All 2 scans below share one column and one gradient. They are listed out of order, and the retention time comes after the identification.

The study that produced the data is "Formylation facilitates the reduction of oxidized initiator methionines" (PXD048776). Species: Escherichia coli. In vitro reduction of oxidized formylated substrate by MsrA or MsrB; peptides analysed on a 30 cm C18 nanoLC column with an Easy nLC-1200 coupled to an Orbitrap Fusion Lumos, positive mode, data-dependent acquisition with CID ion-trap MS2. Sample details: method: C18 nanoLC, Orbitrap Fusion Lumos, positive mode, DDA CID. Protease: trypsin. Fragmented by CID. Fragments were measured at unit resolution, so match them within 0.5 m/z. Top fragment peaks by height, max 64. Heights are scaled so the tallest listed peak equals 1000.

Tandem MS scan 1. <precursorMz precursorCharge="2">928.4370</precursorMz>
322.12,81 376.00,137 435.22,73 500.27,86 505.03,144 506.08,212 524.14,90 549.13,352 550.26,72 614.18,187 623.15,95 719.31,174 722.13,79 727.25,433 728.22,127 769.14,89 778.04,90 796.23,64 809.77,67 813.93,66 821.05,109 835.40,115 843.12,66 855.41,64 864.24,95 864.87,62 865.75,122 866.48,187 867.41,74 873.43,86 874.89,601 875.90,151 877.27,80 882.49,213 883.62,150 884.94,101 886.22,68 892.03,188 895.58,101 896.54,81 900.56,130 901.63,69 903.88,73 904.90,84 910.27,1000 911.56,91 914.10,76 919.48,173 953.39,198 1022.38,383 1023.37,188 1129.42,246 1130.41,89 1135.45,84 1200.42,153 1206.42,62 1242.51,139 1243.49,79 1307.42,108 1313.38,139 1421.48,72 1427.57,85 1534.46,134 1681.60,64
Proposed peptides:
1. DADLQAIC(cam)SM(diox)GINLFR (fairly confident)
Fragment matches: 727.25 (b7), 549.13 (y4), 1129.42 (y9), 882.49 (y7), 614.18 (b6), 719.31 (y6), 919.48 (p-H2O²⁺), 883.62 (y7 13C), 1242.51 (y10), 1534.46 (b14), 728.22 (b7 13C), 835.40 (y14²⁺), 1307.42 (b12), 778.04 (y13²⁺), 1130.41 (y9 13C), 322.12 (y2), 1243.49 (y10 13C), 435.22 (y3), 550.26 (y4 13C), 1421.48 (b13), 1681.60 (b15)
Recorded at 87.5 min

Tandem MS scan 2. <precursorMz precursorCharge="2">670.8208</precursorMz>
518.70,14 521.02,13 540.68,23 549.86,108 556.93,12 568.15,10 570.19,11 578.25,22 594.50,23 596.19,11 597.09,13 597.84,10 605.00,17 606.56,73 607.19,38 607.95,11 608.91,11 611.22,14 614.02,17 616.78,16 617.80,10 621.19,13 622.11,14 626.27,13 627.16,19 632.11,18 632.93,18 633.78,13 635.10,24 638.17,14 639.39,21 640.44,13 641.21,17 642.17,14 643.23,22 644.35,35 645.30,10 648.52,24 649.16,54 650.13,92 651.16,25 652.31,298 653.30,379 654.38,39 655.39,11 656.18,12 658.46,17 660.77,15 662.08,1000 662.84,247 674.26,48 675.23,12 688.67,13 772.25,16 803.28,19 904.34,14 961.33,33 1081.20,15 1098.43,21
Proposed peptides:
1. QNHGTEPPFTGR (confident)
Fragment matches: 662.08 (p-H2O²⁺), 549.86 (y10²⁺), 650.13 (b6-NH3), 649.16 (b6-H2O), 674.26 (y6), 961.33 (y9), 651.16 (b6-NH3 13C), 1098.43 (y10), 675.23 (y6 13C)
Recorded at 28.8 min